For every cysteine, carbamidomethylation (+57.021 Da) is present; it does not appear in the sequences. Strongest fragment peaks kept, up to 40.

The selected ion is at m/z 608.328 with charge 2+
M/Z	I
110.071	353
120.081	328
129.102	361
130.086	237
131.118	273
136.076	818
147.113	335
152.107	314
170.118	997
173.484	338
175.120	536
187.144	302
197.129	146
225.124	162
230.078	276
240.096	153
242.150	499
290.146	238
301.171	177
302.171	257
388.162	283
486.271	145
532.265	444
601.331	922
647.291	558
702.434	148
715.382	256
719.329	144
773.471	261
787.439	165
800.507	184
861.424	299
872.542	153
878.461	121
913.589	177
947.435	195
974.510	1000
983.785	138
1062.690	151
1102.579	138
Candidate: IQLK[hydroxyisobutyryl]DWNGR
Assignment confidence: 90%
Alternative assignments: none
Matched intensity: 27% | Cleavages seen: 5 of 8 | Residues the ladder does not order: I1-Q2, W6-G8
Fragment assignments: 175.120 -> y1, 225.124 -> b2-NH3, 242.150 -> b2, 532.265 -> y4, 647.291 -> y5, 861.424 -> y6, 974.510 -> y7

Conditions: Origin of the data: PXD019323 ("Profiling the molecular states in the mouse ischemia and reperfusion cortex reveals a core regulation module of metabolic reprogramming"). Sample organism: Mus musculus. Brain tissue lysed in 8 M urea, reduced, alkylated, trypsin digested; lactylpeptides enriched with pan anti-lactyllysine antibody beads; nanoLC (EASY-nLC 1000, 15 cm C18) on Q Exactive Plus, DDA top 12. Enzyme: trypsin. Recorded with HCD fragmentation (instrument: Q Exactive Plus).